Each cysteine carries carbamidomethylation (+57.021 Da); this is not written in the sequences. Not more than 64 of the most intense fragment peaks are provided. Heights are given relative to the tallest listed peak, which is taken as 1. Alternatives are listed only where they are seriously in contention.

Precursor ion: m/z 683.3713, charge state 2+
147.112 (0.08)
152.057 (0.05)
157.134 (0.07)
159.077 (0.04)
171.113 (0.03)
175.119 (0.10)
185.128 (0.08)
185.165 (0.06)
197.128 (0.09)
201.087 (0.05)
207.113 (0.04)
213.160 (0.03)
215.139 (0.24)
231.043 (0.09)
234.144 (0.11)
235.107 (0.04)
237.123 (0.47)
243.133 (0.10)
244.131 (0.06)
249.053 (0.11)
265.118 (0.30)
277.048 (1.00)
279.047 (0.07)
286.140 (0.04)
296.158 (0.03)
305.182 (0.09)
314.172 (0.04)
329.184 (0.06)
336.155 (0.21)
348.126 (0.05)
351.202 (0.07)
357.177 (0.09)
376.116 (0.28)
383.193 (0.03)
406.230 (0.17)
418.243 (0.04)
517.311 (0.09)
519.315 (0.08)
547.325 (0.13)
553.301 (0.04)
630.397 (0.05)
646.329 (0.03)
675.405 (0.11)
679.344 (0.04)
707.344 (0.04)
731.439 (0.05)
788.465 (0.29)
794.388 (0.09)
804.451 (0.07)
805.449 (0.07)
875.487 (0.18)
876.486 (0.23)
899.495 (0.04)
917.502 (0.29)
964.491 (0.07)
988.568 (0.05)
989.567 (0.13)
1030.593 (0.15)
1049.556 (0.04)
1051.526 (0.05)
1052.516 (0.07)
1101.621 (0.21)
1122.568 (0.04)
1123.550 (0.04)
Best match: TYALEGTIVATAR [0.99]
Formula: C60H100N16O20; Precursor mass error: -1.4 ppm; Bonds covered: 9 of 12; Observed mass: 1364.728 Da; Stretches of unproven order: T1-Y2, A10-A12
Annotated peaks:
147.112 (0.08) = ?
152.057 (0.05) = ?
157.134 (0.07) = ?
159.077 (0.04) = ?
171.113 (0.03) = ?
175.119 (0.10) = y1
185.128 (0.08) = ?
185.165 (0.06) = ?
197.128 (0.09) = ?
201.087 (0.05) = ?
207.113 (0.04) = ?
213.160 (0.03) = ?
215.139 (0.24) = ?
231.043 (0.09) = ?
234.144 (0.11) = ?
235.107 (0.04) = ?
237.123 (0.47) = a2
243.133 (0.10) = ?
244.131 (0.06) = int ATA
249.053 (0.11) = ?
265.118 (0.30) = b2
277.048 (1.00) = ?
279.047 (0.07) = ?
286.140 (0.04) = ?
296.158 (0.03) = ?
305.182 (0.09) = ?
314.172 (0.04) = int ALE
329.184 (0.06) = ?
336.155 (0.21) = b3
348.126 (0.05) = ?
351.202 (0.07) = ?
357.177 (0.09) = ?
376.116 (0.28) = ?
383.193 (0.03) = ?
406.230 (0.17) = ?
418.243 (0.04) = y4
517.311 (0.09) = y5
519.315 (0.08) = ?
547.325 (0.13) = ?
553.301 (0.04) = ?
630.397 (0.05) = y6
646.329 (0.03) = ?
675.405 (0.11) = ?
679.344 (0.04) = ?
707.344 (0.04) = ?
731.439 (0.05) = y7
788.465 (0.29) = y8
794.388 (0.09) = ?
804.451 (0.07) = ?
805.449 (0.07) = ?
875.487 (0.18) = ?
876.486 (0.23) = ?
899.495 (0.04) = y9-H2O
917.502 (0.29) = y9
964.491 (0.07) = ?
988.568 (0.05) = ?
989.567 (0.13) = ?
1030.593 (0.15) = y10
1049.556 (0.04) = ?
1051.526 (0.05) = ?
1052.516 (0.07) = ?
1101.621 (0.21) = y11
1122.568 (0.04) = ?
1123.550 (0.04) = ?

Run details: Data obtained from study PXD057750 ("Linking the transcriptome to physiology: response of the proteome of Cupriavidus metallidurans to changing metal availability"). Sampled organism(s): Cupriavidus metallidurans CH34. Protein cleavage by trypsin. These are HCD spectra acquired on Orbitrap Exploris 480.